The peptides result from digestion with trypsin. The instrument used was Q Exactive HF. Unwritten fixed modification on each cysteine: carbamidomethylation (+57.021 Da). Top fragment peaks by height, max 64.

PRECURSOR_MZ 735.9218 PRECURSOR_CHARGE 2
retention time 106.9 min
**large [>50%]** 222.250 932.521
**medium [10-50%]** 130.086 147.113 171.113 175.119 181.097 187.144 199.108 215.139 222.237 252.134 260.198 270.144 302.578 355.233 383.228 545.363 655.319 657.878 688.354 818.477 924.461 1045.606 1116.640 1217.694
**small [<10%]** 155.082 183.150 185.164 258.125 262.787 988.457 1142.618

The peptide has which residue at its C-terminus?
The residue is lysine (K).

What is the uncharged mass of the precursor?
The value is 1469.829 Da, the product of (m/z − 1.00728) and 2.

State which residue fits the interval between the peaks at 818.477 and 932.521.
A residue mass of 114.043, that of asparagine (N), matches the observed gap of 114.044.

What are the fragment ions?
932.521	y8
1116.640	y10
252.134	internal-PTA-H2O
1217.694	y11
147.113	y1
1045.606	y9
818.477	y7
270.144	internal-PTA
545.363	y5
260.198	y2
130.086	y1-NH3
657.878	y12 2+
383.228	internal-PTAI

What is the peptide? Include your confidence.
  GVPTAINCLATLLK 0.99

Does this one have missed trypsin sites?
It has none.

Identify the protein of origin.
V-type proton ATPase subunit H (KK1_035946, A0A151RJ99), residues 206 to 219.

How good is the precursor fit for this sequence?
Error +1.0 ppm vs. calculated m/z 735.9211.

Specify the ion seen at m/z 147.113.
At m/z 147.113 the ion is y1, which denotes the last residue (K), charge 1+.